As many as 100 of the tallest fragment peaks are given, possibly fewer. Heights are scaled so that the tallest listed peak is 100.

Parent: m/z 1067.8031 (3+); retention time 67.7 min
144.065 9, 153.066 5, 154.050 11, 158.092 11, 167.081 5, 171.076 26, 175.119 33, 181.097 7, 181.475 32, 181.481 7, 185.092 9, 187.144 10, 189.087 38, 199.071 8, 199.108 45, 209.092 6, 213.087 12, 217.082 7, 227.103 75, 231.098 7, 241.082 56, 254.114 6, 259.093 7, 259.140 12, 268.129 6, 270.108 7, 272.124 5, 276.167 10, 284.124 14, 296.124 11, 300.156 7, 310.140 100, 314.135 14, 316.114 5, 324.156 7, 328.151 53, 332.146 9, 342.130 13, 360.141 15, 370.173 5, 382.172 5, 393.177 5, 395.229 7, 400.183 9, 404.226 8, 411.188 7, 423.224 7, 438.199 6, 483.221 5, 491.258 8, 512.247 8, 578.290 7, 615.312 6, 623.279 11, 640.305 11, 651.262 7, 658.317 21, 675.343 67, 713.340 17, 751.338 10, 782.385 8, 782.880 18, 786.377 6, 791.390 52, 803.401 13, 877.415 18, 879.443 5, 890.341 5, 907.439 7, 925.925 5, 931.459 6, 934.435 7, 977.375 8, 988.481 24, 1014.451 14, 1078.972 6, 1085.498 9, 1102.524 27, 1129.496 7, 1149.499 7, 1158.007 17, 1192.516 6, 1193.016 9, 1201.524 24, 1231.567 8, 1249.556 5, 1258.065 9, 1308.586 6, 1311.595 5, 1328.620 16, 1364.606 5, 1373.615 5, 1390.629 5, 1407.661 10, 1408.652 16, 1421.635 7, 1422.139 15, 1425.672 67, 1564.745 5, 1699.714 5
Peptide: [+42.0106]-TDTPETLSGTEC[+57.0215]NGDRPPENGQQPSSQTR
Assignment confidence: 99%
Modified residues: acetylation on the N-terminus and carbamidomethylation on C12; Calculated mass: 3200.3912 Da; Precursor error: -1.2 ppm; Source protein: Ermin (Ermn, Q5EBJ4); Species: Mus musculus
Peak identities: 144.065 b1, 158.092 y1-17, 167.081 int. PS-18, 175.119 y1, 181.097 int. TP-18, 185.092 int. PS, 189.087 int. DT-28, 199.071 int. DT-18, 199.108 int. TP, 209.092 int. PE-18, 217.082 int. DT, 227.103 int. PE, 231.098 a2, 241.082 b2-18, 254.114 int. PSS-18, 259.093 b2, 259.140 y2-17, 272.124 int. PSS, 276.167 y2, 296.124 int. DTP-18, 310.140 int. TPE-18, 314.135 int. DTP, 324.156 int. PPE, 328.151 int. TPE, 332.146 a3, 342.130 b3-18, 360.141 b3, 400.183 int. QPSS, 404.226 y3, 438.199 int. PPEN, 491.258 y4, 578.290 y5, 623.279 int. PPENGQ, 658.317 y6-17, 675.343 y6, 713.340 y13^2, 782.385 y14-18^2, 782.880 y14-17^2, 786.377 y7-17, 791.390 y14^2, 803.401 y7, 877.415 y16^2, 925.925 y17-17^2, 931.459 y8, 934.435 y17^2, 988.481 y9, 1014.451 y18^2, 1078.972 y19^2, 1085.498 y10-17, 1102.524 y10, 1129.496 y20^2, 1149.499 y21-17^2, 1158.007 y21^2, 1192.516 y22-18^2, 1193.016 y22-17^2, 1201.524 y22^2, 1231.567 y11, 1249.556 y23-17^2, 1258.065 y23^2, 1308.586 y24^2, 1311.595 y12-17, 1328.620 y12, 1364.606 y25-17^2, 1407.661 y13-18, 1408.652 y13-17, 1421.635 y26^2, 1422.139 y26^2 M+1, 1425.672 y13, 1564.745 y14-17

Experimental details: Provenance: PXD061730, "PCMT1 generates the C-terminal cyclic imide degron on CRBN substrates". The study's record names Homo sapiens and Mus musculus. Urea lysis, reduction and alkylation, methanol-chloroform precipitation, Lys-C/trypsin digestion, TMTpro 16-plex labelling, high-pH reverse-phase fractionation into 20 pooled fractions, LC-MS/MS on an Orbitrap Eclipse. Conditions of this sample: run type: fraction series; material: hippocampus; tmt channels: wild type and Crbn knockout mice (4 each); fraction: 14. The protein sample was treated with trypsin for digestion. Acquisition: HCD on Orbitrap Eclipse.